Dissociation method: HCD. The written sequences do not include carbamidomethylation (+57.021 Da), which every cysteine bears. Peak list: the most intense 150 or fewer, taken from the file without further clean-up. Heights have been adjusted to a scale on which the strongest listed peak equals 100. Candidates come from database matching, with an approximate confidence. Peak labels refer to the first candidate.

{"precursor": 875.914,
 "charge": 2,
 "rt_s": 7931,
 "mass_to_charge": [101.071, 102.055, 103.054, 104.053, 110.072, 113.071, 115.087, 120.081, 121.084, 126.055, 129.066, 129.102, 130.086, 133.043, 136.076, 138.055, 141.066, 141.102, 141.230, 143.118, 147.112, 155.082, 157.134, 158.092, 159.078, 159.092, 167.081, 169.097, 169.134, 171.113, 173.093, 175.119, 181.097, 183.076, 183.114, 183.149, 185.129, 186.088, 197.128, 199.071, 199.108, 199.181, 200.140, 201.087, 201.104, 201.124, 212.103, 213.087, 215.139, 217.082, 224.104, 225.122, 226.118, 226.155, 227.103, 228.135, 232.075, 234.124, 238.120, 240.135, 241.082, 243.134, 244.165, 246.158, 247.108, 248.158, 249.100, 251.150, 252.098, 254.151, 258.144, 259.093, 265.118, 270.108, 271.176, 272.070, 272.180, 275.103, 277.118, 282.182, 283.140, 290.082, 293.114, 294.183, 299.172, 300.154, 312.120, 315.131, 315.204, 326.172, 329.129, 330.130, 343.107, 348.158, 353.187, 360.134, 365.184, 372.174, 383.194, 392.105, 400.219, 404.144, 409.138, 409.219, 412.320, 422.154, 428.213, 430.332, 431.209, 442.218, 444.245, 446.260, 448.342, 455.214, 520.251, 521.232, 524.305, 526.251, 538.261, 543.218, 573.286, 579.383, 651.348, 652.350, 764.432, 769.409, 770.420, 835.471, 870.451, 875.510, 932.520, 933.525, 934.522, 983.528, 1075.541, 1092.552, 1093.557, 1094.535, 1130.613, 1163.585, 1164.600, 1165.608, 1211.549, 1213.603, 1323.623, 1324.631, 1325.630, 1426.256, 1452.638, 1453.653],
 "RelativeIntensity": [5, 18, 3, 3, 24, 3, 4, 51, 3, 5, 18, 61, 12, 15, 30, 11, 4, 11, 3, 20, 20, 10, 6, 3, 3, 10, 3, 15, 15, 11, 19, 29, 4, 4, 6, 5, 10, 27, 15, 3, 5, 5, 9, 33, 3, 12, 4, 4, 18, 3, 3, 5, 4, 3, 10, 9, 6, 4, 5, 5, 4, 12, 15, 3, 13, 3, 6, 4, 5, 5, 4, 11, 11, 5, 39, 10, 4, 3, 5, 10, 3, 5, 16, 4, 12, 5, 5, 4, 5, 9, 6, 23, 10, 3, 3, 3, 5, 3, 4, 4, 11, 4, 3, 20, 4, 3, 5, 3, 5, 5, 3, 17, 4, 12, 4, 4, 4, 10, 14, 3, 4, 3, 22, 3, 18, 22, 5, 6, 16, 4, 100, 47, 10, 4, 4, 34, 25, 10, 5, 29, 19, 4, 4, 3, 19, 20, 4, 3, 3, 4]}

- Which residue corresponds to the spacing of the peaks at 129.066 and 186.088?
  The two peaks differ by 57.022; this matches glycine (G), residue mass 57.021.

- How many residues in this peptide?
  Its length is 16 residues.

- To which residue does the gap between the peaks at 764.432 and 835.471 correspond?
  Spacing 71.039 -> alanine (A), residue mass 71.037.

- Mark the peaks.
  * 175.119 = y1
* 246.158 = y2
* 409.219 = y3
* 538.261 = y4
* 651.348 = y5
* 764.432 = y6
* 835.471 = y7
* 932.520 = y8
* 1092.552 = y9
* 1163.585 = y10
* 1323.623 = y11
* 129.066 = b2
* 186.088 = b3
* 299.172 = b4
* 428.213 = b5
* 520.251 = y4-H2O
* 521.232 = y4-NH3
* 101.071 = a2
* 158.092 = a3
* 271.176 = a4
* 400.219 = a5
* 228.135 = internal-GGL
* 282.182 = internal-PAL
* 300.154 = internal-GLE
* 329.129 = internal-ACP
* 392.105 = internal-CAC
* 524.305 = internal-PALLE
* 102.055 = imm. E
* 133.043 = imm. C(cam)
* 136.076 = imm. Y
* 272.180 = a4 13C
* 652.350 = y5 13C
* 933.525 = y8 13C
* 934.522 = y8 13C2
* 1093.557 = y9 13C
* 1324.631 = y11 13C
* 1325.630 = y11 13C2

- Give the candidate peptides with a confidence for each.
  AGGLECACPALLEYAR (prob. 0.99)

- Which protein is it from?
  von Willebrand factor (VWF, P04275), residues 258 to 273.